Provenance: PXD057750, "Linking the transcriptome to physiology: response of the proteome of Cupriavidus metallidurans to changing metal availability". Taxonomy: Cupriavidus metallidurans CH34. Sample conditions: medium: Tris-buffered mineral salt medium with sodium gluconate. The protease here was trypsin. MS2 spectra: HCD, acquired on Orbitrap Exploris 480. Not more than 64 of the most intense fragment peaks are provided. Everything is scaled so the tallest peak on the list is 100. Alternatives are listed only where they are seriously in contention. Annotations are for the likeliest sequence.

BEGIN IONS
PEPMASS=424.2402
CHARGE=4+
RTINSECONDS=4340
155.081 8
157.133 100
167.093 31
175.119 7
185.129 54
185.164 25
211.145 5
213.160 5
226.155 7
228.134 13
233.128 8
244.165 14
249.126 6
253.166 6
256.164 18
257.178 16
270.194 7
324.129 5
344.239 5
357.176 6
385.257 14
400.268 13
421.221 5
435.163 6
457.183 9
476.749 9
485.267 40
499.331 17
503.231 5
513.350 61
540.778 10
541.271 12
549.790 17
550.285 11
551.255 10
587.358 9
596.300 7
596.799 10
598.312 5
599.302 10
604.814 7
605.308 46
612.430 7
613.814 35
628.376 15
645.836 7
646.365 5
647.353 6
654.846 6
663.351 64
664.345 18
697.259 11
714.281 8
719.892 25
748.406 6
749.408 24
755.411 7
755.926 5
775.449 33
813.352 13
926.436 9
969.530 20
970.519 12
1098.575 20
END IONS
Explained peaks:
244.17  y2 +PK
400.27  y3 +R
513.35  y4 +L
257.18  y4^2
628.38  y5 +D
775.45  y6 +F
969.53  y7 +H(cam)
485.27  y7^2
1098.58  y8 +E
549.79  y8^2
613.81  y9^2 +Q
663.35  y10^2 +V
719.89  y11^2 +L
755.41  y12^2 +A
185.13  b2 +IA
256.16  b3 +A
226.16  y2-18
476.75  y7-17^2
540.78  y8-18^2
541.27  y8-17^2
604.81  y9-18^2
605.31  y9-17^2
654.85  y10-17^2
157.13  a2
185.16  int LV-28
213.16  int LV
228.13  int VQ
270.19  int LR
324.13  int EH(cam)
357.18  int VQE
457.18  int H(cam)FD
551.26  int VQEH(cam)
Candidate: IAALVQEH(cam)FDLRPK
Confidence: very likely
Other contenders: none close
Mods: carbamidomethylation on H8 | Molecular formula: C77H124N22O21 | Intensity explained: 70% | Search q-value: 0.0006 | From protein: S-adenosylmethionine synthase (metK, Q1LS34) | Observed mass: 1692.932 Da | Stretches of unproven order: I1-A2, P13-K14